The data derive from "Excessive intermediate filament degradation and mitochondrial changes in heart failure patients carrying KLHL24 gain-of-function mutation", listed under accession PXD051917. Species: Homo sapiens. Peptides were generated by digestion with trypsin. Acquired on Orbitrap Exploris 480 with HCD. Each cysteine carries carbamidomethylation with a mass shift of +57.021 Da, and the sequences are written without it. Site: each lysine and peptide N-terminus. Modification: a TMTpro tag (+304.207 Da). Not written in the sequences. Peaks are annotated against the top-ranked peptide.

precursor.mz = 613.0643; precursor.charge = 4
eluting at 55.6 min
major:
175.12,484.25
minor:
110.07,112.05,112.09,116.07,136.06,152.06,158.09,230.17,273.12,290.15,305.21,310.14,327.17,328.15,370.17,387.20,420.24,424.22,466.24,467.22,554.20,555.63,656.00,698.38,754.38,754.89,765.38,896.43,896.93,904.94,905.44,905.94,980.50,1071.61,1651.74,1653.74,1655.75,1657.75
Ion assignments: 175.12 y1 +R; 290.15 y2 +D; 387.20 y3 +P; 484.25 y4 +P; 420.24 b1 +D; 980.50 b6; 555.63 b9+++ +KHD; 656.00 b11+++ +WD; 158.09 y1-NH3; 273.12 y2-NH3; 370.17 y3-NH3; 466.24 y4-H2O; 467.22 y4-NH3; 698.38 b7-NH3++; 310.14 internal-DPP; 554.20 internal-HDWD; 110.07 immonium H; 112.09 immonium R-NH3; 305.21 cleaved tag
Sequence: DRSSTEKHDWDPPDR
Probability correct: 99%
Modifications: only the fixed ones
Chemical formula: C92[13C]14H163N27[15N]4O35
Precursor mass error: +0.1 ppm
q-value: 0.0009
Source protein: Sorbin and SH3 domain-containing protein 2 (SORBS2, O94875)
Residues: 184-198
Neutral mass: 2448.228 Da
Order not fixed by the main ion series: R2-E6, K7-D9, W10-D11